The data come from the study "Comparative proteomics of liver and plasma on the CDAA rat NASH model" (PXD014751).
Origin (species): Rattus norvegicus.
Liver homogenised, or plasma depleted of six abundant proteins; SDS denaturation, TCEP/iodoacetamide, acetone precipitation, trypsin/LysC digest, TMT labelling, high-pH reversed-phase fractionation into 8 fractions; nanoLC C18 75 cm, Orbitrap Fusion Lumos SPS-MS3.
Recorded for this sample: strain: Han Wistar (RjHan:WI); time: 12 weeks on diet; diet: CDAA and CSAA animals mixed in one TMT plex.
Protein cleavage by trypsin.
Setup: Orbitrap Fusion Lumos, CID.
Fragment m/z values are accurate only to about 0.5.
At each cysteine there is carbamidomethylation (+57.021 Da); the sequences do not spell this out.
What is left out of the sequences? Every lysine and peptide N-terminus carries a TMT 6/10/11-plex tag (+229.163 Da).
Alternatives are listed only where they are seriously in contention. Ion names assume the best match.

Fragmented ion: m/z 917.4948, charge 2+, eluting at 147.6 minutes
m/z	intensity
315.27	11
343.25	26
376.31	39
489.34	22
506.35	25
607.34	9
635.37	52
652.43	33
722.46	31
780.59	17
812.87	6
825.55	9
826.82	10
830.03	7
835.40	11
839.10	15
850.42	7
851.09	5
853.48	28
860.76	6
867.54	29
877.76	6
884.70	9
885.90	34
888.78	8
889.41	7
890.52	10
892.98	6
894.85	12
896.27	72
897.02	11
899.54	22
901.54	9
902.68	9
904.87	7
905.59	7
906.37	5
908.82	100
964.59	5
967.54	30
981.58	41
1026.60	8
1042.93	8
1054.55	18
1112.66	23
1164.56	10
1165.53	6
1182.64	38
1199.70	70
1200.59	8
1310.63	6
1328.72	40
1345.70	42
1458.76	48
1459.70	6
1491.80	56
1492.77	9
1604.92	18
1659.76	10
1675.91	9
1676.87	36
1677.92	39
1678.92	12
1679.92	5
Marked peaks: a1 = 315.27 | b1 = 343.25 | y1 = 376.31 | y2 = 489.34 | b2 = 506.35 | a3 = 607.34 | b3 = 635.37 | y3 = 652.43 | b4 = 722.46 | y4 = 780.59 | b5-H2O = 835.40 | y5-NH3 = 850.42 | b5 = 853.48 | y5 = 867.54 | prec-H2O++ = 908.82 | y6-NH3 = 964.59 | b6 = 967.54 | y6 = 981.58 | a7 = 1026.60 | b7 = 1054.55 | y7 = 1112.66 | b8-H2O = 1164.56 | b8 = 1182.64 | y8 = 1199.70 | y8 isotope = 1200.59 | y9-H2O = 1310.63 | y9 = 1328.72 | b9 = 1345.70 | b10 = 1458.76 | b10 isotope = 1459.70 | y10 = 1491.80 | y10 isotope = 1492.77
Possible peptides:
* LYESMNSQYLK (near certain)
Monoisotopic mass: 1832.9748 Da | Error: +0.1 ppm | Share of listed intensity explained: 67% | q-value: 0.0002